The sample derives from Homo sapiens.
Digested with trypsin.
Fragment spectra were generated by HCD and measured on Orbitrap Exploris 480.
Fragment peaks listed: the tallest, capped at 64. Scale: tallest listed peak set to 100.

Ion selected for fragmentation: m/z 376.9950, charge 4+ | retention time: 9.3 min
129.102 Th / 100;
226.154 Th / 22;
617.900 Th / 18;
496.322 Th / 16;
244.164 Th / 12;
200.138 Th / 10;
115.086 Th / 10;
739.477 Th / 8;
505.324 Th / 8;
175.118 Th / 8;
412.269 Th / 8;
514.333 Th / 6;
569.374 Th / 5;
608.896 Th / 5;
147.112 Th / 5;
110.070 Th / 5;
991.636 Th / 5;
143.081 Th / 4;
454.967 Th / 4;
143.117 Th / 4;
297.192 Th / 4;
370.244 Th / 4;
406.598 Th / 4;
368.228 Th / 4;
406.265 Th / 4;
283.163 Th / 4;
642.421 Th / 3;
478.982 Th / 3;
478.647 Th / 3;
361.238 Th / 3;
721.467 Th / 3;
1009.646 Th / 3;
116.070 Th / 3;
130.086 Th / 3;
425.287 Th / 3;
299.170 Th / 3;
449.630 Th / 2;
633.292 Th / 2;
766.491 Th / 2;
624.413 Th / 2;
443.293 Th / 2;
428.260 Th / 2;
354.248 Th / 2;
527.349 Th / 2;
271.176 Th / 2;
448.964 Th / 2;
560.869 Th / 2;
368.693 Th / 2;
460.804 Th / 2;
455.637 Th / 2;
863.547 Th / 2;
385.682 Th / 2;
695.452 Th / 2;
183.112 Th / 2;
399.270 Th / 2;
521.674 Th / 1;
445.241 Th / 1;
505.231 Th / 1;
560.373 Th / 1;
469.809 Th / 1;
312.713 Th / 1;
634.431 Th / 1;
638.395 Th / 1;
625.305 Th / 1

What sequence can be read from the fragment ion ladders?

Charge 4+ and m/z 376.9950 put the neutral mass of the precursor at 1503.951 Da.

Reading the y ions from the C-terminus, with water plus a proton (19.018) as the start:
y1 147.112: +128.094 = K
y2 244.164: +97.052 = P
y4 443.293: +199.129 = a gap, perhaps A + K
y5 514.333: +71.040 = A
y6 642.421: +128.088 = K
y7 739.477: +97.056 = P
y 1009.646: +270.169 = an open gap
MH+ - last y ion: 495.31 = an open gap

b series read N-terminus first; origin at a proton (1.007):
b2 143.081: +142.074 = a gap consistent with A + A
b3 271.176: +128.095 = K
b4 368.228: +97.052 = P
b5 496.322: +128.094 = K
b7 638.395: +142.073 = a gap consistent with A + A
b8 766.491: +128.096 = K
b9 863.547: +97.056 = P
b10 991.636: +128.089 = K

Reading, N- to C-terminus: <142.074>KPK<142.073>KPKA<199.129>PK (unresolved stretches are given as masses).

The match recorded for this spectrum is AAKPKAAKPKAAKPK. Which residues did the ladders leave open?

Gap 142.074 -> AA (142.074)
Gap 142.073 -> AA (142.074)
Gap 199.129 -> AK (199.132)
Whole peptide: calculated 1503.961 Da, measured 1503.951.

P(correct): 0.99
Peak assignments: 115.086 [a2], 129.102 [y1-H2O], 130.086 [y1-NH3], 143.081 [b2], 147.112 [y1], 226.154 [y2-H2O], 244.164 [y2], 271.176 [b3], 297.192 [AKP internal], 354.248 [y3-H2O], 368.228 [b4], 370.244 [y7 2+], 399.270 [KAAK internal], 412.269 [y12 3+], 425.287 [y4-H2O], 443.293 [y4], 454.967 [y13 3+], 469.809 [y9 2+], 478.647 [y14 3+], 478.982 [y14 3+ isotope], 496.322 [b5], 505.324 [y10 2+], 514.333 [y5], 569.374 [y11 2+], 617.900 [y12 2+], 638.395 [b7], 642.421 [y6], 739.477 [y7], 766.491 [b8], 863.547 [b9], 991.636 [b10], 1009.646 [y10]